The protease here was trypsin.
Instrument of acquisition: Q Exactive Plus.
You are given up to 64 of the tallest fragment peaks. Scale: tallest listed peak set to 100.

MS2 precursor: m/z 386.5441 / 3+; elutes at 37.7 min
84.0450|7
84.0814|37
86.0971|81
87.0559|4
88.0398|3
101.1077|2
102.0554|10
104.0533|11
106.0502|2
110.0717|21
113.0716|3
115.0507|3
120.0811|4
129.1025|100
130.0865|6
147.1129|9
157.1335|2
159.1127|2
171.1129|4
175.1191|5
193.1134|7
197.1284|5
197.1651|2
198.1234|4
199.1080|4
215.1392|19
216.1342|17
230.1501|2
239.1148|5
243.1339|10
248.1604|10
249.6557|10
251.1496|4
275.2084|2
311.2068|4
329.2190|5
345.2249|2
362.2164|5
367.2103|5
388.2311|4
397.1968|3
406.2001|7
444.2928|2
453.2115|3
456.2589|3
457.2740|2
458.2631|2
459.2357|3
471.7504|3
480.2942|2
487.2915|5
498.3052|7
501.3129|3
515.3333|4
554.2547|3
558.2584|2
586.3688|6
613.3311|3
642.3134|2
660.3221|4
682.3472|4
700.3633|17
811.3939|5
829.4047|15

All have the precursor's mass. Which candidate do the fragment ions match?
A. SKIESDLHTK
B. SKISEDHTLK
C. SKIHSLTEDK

SKIESDLHTK, listed as A.

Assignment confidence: 0.99
Annotated peaks:
129.1025,y(1)-H2O
86.0971,immonium L/I
84.0814,immonium K-NH3
110.0717,immonium H
215.1392,int IE-CO
700.3633,y(6)
216.1342,b(2)
829.4047,y(7)
243.1339,int IE
248.1604,y(2)
249.6557,y(4) 2+
102.0554,immonium E
147.1129,y(1)
84.0450,immonium E-H2O
498.3052,y(4)
193.1134,y(3) 2+
406.2001,y(7)-H2O 2+
130.0865,y(1)-NH3
367.2103,y(3)-H2O
239.1148,int HT
329.2190,b(3)
811.3939,y(7)-H2O
198.1234,b(2)-H2O
682.3472,y(6)-H2O
251.1496,int LH
660.3221,b(6)
199.1080,b(2)-NH3
311.2068,b(3)-H2O
88.0398,immonium D
453.2115,int SDLH
613.3311,y(5)
471.7504,y(8) 2+
642.3134,b(6)-H2O
480.2942,y(4)-H2O
101.1077,immonium K
230.1501,y(2)-H2O
458.2631,b(4)
Looks chimeric with: GGMTSHAAVVAR [z=3] - b(2) 115.0507, y(1) 175.1191, y(3) 345.2249, y(4) 444.2928, y(5) 515.3333, y(6) 586.3688